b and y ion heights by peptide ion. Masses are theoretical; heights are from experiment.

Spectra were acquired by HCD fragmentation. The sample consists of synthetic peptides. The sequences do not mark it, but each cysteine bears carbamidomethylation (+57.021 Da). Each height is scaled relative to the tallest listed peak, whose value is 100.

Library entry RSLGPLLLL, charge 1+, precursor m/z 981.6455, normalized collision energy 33
• 244.140 / 19 b2
• 357.224 / 23 b3
• 414.246 / 40 b4
• 568.407 / 16 y5
• 624.383 / 28 b6
• 737.467 / 45 b7
• 850.551 / 100 b8

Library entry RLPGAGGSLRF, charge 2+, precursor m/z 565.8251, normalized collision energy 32
• 166.086 / 10 y1
• 270.192 / 33 b2
• 322.187 / 3 y2
• 348.693 / 4 b8^2
• 431.233 / 36 y9^2
• 483.286 / 54 b10^2
• 487.775 / 6 y10^2
• 495.304 / 8 b5
• 552.325 / 5 b6
• 609.347 / 11 b7
• 636.346 / 6 y6
• 696.379 / 38 b8
• 707.383 / 10 y7
• 764.405 / 16 y8
• 809.463 / 27 b9
• 861.458 / 100 y9
• 974.542 / 33 y10

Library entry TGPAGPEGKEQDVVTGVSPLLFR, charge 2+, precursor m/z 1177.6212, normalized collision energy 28
• 175.119 / 20 y1
• 256.129 / 3 b3
• 322.187 / 4 y2
• 384.188 / 4 b5
• 610.283 / 11 b7
• 645.408 / 23 y5
• 732.440 / 45 y6
• 795.400 / 15 b9
• 831.509 / 3 y7
• 872.983 / 3 y16^2
• 888.530 / 19 y8
• 924.442 / 12 b10
• 986.031 / 42 y18^2
• 989.578 / 35 y9
• 1014.542 / 56 y19^2
• 1052.501 / 11 b11
• 1088.646 / 37 y10
• 1098.587 / 100 y21^2
• 1127.097 / 26 y22^2
• 1167.528 / 22 b12
• 1187.715 / 37 y11
• 1266.596 / 11 b13
• 1302.742 / 18 y12
• 1365.664 / 16 b14
• 1430.800 / 20 y13
• 1466.712 / 4 b15
• 1559.843 / 32 y14
• 1622.802 / 15 b17
• 1687.938 / 8 y15
• 1709.834 / 3 b18

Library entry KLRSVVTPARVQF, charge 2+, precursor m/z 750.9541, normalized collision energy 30
• 166.086 / 19 y1
• 242.186 / 10 b2
• 294.145 / 14 y2
• 398.287 / 57 b3
• 485.319 / 19 b4
• 549.314 / 10 y4
• 554.851 / 86 b10^2
• 604.385 / 38 b11^2
• 630.365 / 48 y11^2
• 668.415 / 100 b12^2
• 683.456 / 24 b6
• 686.907 / 33 y12^2
• 717.404 / 48 y6
• 784.504 / 33 b7
• 818.452 / 33 y7
• 917.520 / 48 y8
• 952.594 / 14 b9
• 1016.589 / 29 y9
• 1103.621 / 95 y10

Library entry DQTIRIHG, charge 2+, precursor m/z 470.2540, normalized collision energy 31
• 213.098 / 29 y2
• 244.093 / 32 b2
• 307.666 / 3 b5^2
• 326.182 / 5 y3
• 345.140 / 6 b3
• 348.711 / 7 y6^2
• 412.741 / 5 y7^2
• 432.738 / 6 b7^2
• 482.283 / 22 y4
• 595.367 / 38 y5
• 614.326 / 29 b5
• 696.415 / 100 y6
• 727.410 / 21 b6
• 824.474 / 1 y7

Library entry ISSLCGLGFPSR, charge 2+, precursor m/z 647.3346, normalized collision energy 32
• 175.119 / 5 y1
• 201.123 / 19 b2
• 262.151 / 3 y2
• 288.155 / 10 b3
• 359.204 / 38 y3
• 401.239 / 3 b4
• 447.219 / 10 y8^2
• 503.761 / 6 y9^2
• 506.272 / 11 y4
• 563.294 / 66 y5
• 676.378 / 14 y6
• 733.399 / 82 y7
• 893.430 / 100 y8
• 1006.514 / 25 y9
• 1093.546 / 39 y10
• 1180.578 / 37 y11

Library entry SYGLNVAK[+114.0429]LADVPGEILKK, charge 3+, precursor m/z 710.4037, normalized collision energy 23
• 147.113 / 13 y1
• 251.103 / 21 b2
• 308.124 / 12 b3
• 392.750 / 22 y7^2
• 421.208 / 8 b4
• 442.284 / 7 y8^2
• 499.798 / 4 y9^2
• 530.793 / 4 b9^2
• 623.825 / 12 b11^2
• 634.320 / 13 b6
• 673.359 / 19 b12^2
• 712.927 / 6 y12^2
• 748.446 / 16 y13^2
• 750.396 / 5 b14^2
• 784.493 / 53 y7
• 797.980 / 13 y14^2
• 814.918 / 7 b15^2
• 855.001 / 36 y15^2
• 883.561 / 10 y8
• 911.543 / 13 y16^2
• 940.054 / 100 y17^2
• 947.495 / 6 b8
• 998.588 / 14 y9
• 1060.579 / 5 b9
• 1069.625 / 6 y10
• 1246.643 / 8 b11
• 1345.711 / 6 b12

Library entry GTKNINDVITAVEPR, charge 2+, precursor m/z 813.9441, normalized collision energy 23
• 272.172 / 80 y2
• 287.171 / 20 b3
• 401.214 / 100 y3
• 500.283 / 20 y4
• 514.298 / 60 b5
• 571.320 / 20 y5
• 672.367 / 60 y6
• 734.910 / 80 y13^2
• 743.368 / 20 b7
• 785.452 / 60 y7
• 884.520 / 40 y8
• 955.521 / 20 b9
• 999.547 / 20 y9
• 1113.590 / 100 y10
• 1226.674 / 80 y11
• 1340.717 / 60 y12
• 1355.717 / 20 b13

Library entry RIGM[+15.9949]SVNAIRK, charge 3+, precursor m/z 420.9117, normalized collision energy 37
• 147.113 / 7 y1
• 237.628 / 11 b4^2
• 244.171 / 3 y4^2
• 270.192 / 11 b2
• 281.144 / 1 b5^2
• 301.193 / 2 y5^2
• 303.214 / 7 y2
• 327.214 / 69 b3
• 416.298 / 17 y3
• 474.249 / 50 b4
• 487.335 / 35 y4
• 561.281 / 47 b5
• 601.378 / 100 y5
• 660.350 / 4 b6
• 700.446 / 4 y6
• 774.393 / 2 b7
• 787.478 / 3 y7

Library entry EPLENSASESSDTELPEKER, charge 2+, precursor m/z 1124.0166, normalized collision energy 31
• 175.119 / 11 y1
• 227.103 / 3 b2
• 304.162 / 9 y2
• 340.187 / 5 b3
• 432.257 / 15 y3
• 469.229 / 7 b4
• 561.299 / 3 y4
• 583.272 / 4 b5
• 658.352 / 100 y5
• 670.304 / 4 b6
• 741.341 / 4 b7
• 753.850 / 3 y13^2
• 771.436 / 29 y6
• 789.368 / 3 y14^2
• 832.884 / 5 y15^2
• 889.906 / 7 y16^2
• 900.479 / 4 y7
• 954.427 / 9 y17^2
• 957.416 / 3 b9
• 1001.526 / 33 y8
• 1010.969 / 3 y18^2
• 1059.495 / 19 y19^2
• 1116.553 / 12 y9
• 1203.585 / 16 y10
• 1290.617 / 33 y11
• 1419.660 / 19 y12
• 1506.692 / 44 y13
• 1577.729 / 21 y14
• 1664.761 / 14 y15
• 1778.804 / 14 y16
• 1907.846 / 4 y17

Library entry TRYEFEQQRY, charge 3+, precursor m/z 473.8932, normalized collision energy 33
• 182.081 / 3 y1
• 258.156 / 12 b2
• 275.635 / 4 b4^2
• 338.182 / 11 y2
• 349.169 / 1 b5^2
• 421.219 / 12 b3
• 466.241 / 40 y3
• 550.262 / 100 b4
• 594.299 / 60 y4
• 619.799 / 1 b9^2
• 697.330 / 40 b5
• 723.342 / 19 y5
• 826.373 / 14 b6
• 870.410 / 3 y6

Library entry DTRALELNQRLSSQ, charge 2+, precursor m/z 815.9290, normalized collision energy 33
• 147.076 / 6 y1
• 217.082 / 4 b2
• 234.108 / 6 y2
• 321.140 / 2 y3
• 373.183 / 5 b3
• 444.220 / 1 b4
• 557.304 / 2 b5
• 590.326 / 2 y5
• 599.320 / 5 b10^2
• 686.347 / 5 b6
• 699.378 / 3 b12^2
• 707.892 / 3 y12^2
• 718.384 / 2 y6
• 742.894 / 3 b13^2
• 758.416 / 100 y13^2
• 799.431 / 3 b7
• 832.427 / 3 y7
• 913.474 / 2 b8
• 945.511 / 5 y8
• 1074.554 / 3 y9
• 1187.638 / 1 y10

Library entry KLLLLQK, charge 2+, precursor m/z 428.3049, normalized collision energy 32
• 147.113 / 33 y1
• 242.186 / 10 b2
• 275.171 / 41 y2
• 355.270 / 10 b3
• 388.255 / 49 y3
• 468.354 / 18 b4
• 501.340 / 38 y4
• 581.438 / 20 b5
• 614.424 / 100 y5
• 709.497 / 5 b6
• 727.508 / 82 y6

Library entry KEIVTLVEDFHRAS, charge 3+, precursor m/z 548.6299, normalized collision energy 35
• 106.050 / 2 y1
• 177.087 / 2 y2
• 235.627 / 19 y4^2
• 258.145 / 14 b2
• 286.176 / 1 b5^2
• 309.161 / 28 y5^2
• 333.188 / 30 y3
• 366.675 / 13 y6^2
• 371.229 / 16 b3
• 431.196 / 16 y7^2
• 470.247 / 50 y4
• 480.730 / 19 y8^2
• 537.272 / 12 y9^2
• 571.345 / 32 b5
• 587.796 / 20 y10^2
• 617.315 / 63 y5
• 637.330 / 11 y11^2
• 684.429 / 52 b6
• 693.872 / 7 y12^2
• 732.342 / 65 y6
• 758.394 / 5 y13^2
• 783.497 / 11 b7
• 861.385 / 100 y7
• 912.540 / 2 b8
• 960.453 / 46 y8
• 1027.567 / 5 b9
• 1073.537 / 15 y9
• 1174.585 / 20 y10
• 1273.654 / 5 y11